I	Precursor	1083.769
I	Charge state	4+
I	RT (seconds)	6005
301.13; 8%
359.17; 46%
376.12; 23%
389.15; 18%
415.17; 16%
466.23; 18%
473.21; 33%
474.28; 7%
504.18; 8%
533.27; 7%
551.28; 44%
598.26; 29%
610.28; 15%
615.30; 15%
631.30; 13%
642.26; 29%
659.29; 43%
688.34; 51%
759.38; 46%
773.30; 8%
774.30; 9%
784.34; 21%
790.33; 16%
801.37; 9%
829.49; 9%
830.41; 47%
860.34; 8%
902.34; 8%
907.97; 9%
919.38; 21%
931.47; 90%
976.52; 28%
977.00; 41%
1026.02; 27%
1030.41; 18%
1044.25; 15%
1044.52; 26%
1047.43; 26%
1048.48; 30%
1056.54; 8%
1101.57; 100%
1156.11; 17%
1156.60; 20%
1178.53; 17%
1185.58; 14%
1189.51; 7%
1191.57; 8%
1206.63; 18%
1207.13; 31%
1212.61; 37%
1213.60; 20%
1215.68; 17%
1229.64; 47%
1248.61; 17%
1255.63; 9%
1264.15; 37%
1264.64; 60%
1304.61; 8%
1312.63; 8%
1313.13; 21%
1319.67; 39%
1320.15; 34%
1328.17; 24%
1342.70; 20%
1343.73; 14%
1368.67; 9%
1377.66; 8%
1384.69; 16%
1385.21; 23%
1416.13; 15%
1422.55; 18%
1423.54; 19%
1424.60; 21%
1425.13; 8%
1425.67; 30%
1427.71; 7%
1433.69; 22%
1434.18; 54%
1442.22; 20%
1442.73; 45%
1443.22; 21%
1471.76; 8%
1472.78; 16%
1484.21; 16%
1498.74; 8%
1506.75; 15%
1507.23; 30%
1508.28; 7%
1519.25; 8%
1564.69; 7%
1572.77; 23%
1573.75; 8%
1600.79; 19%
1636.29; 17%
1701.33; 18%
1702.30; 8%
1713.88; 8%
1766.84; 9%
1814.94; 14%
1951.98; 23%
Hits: {"AAPFNNWMEGAMEDLQDTFIVHTIEEIQGLTAAHEQFK": "high, 99%"}
Elemental formula: C193H287N49O61S2 | Share of listed intensity explained: 55% | Cleavages seen: 24 of 37 | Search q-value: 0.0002 | Order taken from the database: A1-N6, M8-E9, G10-A11, D14-L15, F19-I20, G29-L30, E35-K38
Annotation:
551.28  y4
688.34  y5
759.38  y6
830.41  y7
931.47  y8
466.23  y8++
1101.57  y10
1229.64  y11
1342.70  y12
1471.76  y13
1600.79  y14
1713.88  y15
1814.94  y16
907.97  y16++
1951.98  y17
1026.02  y18++
1156.11  y20++
1206.63  y21++
1264.15  y22++
1328.17  y23++
1442.22  y25++
1506.75  y26++
1636.29  y29++
615.30  b6
801.37  b7
1189.51  b11
533.27  y4-H2O
1212.61  y11-NH3
1255.63  y22-NH3++
1319.67  y23-NH3++
1433.69  y25-NH3++
598.26  b6-NH3
784.34  b7-NH3
301.13  int(NW)
359.17  int(PFN)
376.12  int(MED)
389.15  int(MEGA)
415.17  int(NNW)
473.21  int(PFNN)
659.29  int(PFNNW)
790.33  int(PFNNWM)
1207.13  y21++ isotope
1434.18  y25-NH3++ isotope

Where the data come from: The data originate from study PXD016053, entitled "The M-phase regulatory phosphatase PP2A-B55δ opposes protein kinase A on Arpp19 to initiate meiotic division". Taxonomy: Xenopus laevis. Enzymatic digestion was performed using trypsin. The instrument was Q Exactive Plus.